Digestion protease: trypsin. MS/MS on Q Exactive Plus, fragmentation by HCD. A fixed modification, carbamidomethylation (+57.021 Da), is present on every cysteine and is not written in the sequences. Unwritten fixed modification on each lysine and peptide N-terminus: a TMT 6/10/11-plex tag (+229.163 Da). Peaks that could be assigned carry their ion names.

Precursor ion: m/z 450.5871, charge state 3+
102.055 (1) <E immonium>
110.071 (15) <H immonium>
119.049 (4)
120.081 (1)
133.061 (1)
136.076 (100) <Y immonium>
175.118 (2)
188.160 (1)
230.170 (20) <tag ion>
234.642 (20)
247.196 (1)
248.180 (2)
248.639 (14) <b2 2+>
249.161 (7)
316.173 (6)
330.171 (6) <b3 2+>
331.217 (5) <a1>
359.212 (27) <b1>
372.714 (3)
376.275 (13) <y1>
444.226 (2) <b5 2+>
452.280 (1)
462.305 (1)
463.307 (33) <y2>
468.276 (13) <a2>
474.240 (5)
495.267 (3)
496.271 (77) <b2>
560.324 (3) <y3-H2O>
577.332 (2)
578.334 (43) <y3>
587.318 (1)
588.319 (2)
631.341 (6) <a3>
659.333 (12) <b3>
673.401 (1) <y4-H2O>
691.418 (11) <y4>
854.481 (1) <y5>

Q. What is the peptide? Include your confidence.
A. EHYIDSK
Confidence: high, 99%
Other possibilities: none